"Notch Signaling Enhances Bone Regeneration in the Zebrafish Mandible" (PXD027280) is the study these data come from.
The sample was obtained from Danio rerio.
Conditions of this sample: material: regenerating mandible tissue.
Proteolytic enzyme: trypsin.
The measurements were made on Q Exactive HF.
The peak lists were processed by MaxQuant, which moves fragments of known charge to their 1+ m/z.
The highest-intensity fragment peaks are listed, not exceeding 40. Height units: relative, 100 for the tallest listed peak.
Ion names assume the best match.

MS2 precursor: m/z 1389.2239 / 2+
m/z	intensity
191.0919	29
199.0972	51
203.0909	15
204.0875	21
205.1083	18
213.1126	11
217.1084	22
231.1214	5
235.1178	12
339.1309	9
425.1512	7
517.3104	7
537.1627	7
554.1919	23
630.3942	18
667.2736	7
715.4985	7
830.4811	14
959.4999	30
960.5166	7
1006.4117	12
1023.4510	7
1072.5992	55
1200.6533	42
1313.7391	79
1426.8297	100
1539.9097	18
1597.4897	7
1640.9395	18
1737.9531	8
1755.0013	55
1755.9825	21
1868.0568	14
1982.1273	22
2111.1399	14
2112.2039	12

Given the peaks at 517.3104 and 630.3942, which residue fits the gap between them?
The residue mass of leucine or isoleucine (L/I) is 113.0841, which matches the gap of 113.0838.

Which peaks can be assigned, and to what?
  517.31 y4
  630.39 y5
  830.48 y7
  959.50 y8
  1072.60 y9
  1200.65 y10
  1313.74 y11
  1426.83 y12
  1539.91 y13
  1640.94 y14
  1755.00 y15
  1868.06 y16
  1982.13 y17
  2111.14 y18
  425.15 b3
  554.19 b4
  667.27 b5
  1023.45 b8
  1737.95 y15-17
  537.16 b4-17
  1006.41 b8-17

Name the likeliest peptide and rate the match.
1. YNM(ox)EIENLNTIILQLEAELTQLR [0.99]

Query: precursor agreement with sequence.
Theoretical m/z = 1389.2231, thus error = +0.6 ppm.

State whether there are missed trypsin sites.
No missed sites.

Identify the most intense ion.
The annotation at m/z 1426.8297 is y12, which stands for the last 12 residues (ILQLEAELTQLR), charge 1+.

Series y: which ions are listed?
y4, y5, y7, y8, y9, y10, y11, y12, y13, y14, y15, y16, y17 and y18.